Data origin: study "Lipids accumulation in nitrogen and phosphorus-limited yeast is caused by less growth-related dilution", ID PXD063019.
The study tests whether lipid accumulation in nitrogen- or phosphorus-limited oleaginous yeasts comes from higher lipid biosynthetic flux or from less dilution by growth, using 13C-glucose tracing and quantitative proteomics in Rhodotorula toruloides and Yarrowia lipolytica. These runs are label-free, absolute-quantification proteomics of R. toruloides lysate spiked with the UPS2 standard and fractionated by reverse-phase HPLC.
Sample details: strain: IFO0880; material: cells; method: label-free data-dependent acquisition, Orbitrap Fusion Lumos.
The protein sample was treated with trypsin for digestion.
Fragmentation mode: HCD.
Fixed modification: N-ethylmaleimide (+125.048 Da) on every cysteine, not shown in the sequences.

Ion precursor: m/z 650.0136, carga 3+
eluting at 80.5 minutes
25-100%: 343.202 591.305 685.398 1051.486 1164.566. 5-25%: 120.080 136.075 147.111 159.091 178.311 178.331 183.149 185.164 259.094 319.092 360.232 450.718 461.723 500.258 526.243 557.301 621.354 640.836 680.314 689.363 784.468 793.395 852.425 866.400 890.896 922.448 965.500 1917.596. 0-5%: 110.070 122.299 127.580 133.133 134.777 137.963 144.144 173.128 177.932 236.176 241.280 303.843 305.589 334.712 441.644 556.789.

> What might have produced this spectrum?
  HQLWDIEELVPLDGRK - high

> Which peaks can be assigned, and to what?
y1 = 147.111, y3 = 360.232, y6 = 685.398, y6(2+) = 343.202, y7 = 784.468, b5 = 680.314, b6 = 793.395, b7 = 922.448, b7(2+) = 461.723, b8 = 1051.486, b8(2+) = 526.243, b9 = 1164.566, internal-EE = 259.094, Imm-H = 110.070, Imm-W = 159.091

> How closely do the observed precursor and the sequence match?
m/z (calc) = 650.0144; error = -1.3 ppm.

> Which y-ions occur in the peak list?
y1, y3, y6 and y7.

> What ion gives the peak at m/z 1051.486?
m/z 1051.486 = b8; the first 8 residues (HQLWDIEE), charge 1+.

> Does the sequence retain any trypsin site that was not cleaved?
missed=1; after R15.